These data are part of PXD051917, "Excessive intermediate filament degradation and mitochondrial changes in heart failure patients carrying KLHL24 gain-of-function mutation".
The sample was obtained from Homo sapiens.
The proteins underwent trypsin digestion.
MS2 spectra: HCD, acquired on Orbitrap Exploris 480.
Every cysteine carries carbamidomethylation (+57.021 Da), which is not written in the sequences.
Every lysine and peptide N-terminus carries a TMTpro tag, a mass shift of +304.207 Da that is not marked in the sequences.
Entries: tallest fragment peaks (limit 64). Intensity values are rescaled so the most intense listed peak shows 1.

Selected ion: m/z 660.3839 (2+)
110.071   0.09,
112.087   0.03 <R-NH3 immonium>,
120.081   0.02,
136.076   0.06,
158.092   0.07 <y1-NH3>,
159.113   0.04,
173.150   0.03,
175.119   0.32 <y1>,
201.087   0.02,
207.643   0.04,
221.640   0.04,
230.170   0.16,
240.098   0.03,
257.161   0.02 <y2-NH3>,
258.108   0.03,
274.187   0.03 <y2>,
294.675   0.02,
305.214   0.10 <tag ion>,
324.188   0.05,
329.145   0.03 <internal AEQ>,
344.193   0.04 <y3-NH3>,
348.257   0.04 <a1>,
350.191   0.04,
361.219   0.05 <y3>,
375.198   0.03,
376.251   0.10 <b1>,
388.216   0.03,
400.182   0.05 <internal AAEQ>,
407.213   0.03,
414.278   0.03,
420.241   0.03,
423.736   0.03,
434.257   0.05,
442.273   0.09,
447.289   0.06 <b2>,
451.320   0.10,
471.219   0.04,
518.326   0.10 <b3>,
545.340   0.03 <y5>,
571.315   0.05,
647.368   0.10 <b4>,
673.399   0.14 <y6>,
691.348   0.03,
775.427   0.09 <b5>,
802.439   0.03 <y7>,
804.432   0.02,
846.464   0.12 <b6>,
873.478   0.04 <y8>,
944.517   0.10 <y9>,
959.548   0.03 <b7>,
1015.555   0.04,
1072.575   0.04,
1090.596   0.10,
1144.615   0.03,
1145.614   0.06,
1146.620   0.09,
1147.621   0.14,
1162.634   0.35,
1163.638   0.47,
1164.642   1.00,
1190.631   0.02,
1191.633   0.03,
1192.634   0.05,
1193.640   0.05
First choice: AAAEQAISVR
Assignment confidence: almost certain, 99%
Modified residues: only the fixed ones; Elemental formula: C50[13C]7H99N15[15N]2O18; Error: +0.2 ppm; Intensity explained: 32%; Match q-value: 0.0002; Protein match: Exosome complex component 10 (EXOSC10, Q01780); Species: Homo sapiens; Precursor neutral mass: 1318.753 Da